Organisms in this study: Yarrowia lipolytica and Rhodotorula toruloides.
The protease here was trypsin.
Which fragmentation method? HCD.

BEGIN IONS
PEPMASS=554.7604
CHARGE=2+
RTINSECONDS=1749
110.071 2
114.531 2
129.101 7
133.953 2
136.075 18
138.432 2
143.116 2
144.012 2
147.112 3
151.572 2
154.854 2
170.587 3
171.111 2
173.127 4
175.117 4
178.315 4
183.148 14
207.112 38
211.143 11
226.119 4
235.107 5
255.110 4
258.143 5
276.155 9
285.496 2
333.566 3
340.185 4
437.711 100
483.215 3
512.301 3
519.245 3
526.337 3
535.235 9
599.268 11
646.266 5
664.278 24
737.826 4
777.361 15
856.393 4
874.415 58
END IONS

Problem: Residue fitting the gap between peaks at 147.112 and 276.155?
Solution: The step is 129.043; glutamate (E) has residue mass 129.043 and matches it.

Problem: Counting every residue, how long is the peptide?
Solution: Peptide length = 10 residues.

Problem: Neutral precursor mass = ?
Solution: Using (m/z − 1.00728) × 2, the mass is 1107.506 Da.

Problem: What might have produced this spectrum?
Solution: {"AYPLEGSDEK": "99%"}

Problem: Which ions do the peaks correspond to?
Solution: y8++ 437.711 | y8 874.415 | a2 207.112 | y6 664.278 | imm Y 136.075 | y7 777.361 | int(PL-CO) 183.148 | int(PLEGSD) 599.268 | int(PL) 211.143 | y5 535.235 | y2 276.155 | y1-H2O 129.101 | b2 235.107 | y2-H2O 258.143 | y6-H2O 646.266 | int(PLE) 340.185 | y1 147.112 | y9++ 519.245

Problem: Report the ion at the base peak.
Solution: m/z 437.711 represents y8++, namely the last 8 residues (PLEGSDEK), charge 2+.